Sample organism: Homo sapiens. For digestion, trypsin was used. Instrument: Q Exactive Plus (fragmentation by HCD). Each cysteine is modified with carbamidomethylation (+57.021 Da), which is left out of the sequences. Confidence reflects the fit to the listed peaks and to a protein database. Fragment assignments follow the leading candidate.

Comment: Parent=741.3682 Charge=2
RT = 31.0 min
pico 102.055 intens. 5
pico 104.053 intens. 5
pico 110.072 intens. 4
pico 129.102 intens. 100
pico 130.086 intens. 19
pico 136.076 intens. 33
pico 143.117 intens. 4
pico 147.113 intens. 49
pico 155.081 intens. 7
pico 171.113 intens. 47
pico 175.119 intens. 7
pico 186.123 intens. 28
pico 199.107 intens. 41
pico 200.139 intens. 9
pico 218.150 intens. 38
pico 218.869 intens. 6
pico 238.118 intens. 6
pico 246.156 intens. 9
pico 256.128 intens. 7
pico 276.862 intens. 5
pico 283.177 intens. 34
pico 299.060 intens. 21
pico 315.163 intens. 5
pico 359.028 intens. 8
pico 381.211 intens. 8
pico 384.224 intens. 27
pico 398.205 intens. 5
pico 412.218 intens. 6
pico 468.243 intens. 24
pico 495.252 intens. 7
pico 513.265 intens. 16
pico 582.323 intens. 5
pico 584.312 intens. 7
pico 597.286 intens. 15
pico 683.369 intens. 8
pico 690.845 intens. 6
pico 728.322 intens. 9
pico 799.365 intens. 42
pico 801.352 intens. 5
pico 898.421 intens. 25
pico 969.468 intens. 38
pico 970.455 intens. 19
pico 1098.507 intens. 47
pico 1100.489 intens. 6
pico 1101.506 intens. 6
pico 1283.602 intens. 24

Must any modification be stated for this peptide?
No, none.

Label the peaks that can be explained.
102.06: Imm-E
104.05: Imm-M
129.10: y1-H2O
130.09: y1-NH3
136.08: Imm-Y
147.11: y1
155.08: int(PG)
171.11: a2
186.12: int(GK)
199.11: b2
200.14: y2-H2O
218.15: y2
238.12: b3-H2O
256.13: b3
283.18: int(PGK)
315.16: int(GKE)
381.21: y3
384.22: b4
412.22: int(PGKE)
468.24: y4
495.25: b5-H2O
513.27: b5
582.32: int(PGKEAV)
584.31: b6
597.29: y5
683.37: b7
690.85: y13^2
728.32: y6
799.37: y7
898.42: y8
969.47: y9
1098.51: y10
1101.51: b11

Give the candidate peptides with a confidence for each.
{"TPGKEAVAMESYAK": "near certain"}

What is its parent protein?
T-complex protein 1 subunit beta (CCT2, P78371), residues 428 to 441.

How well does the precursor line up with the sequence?
-0.9 ppm, based on a calculated m/z of 741.3689.

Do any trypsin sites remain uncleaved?
The chain stayed uncut after K4, which makes 1.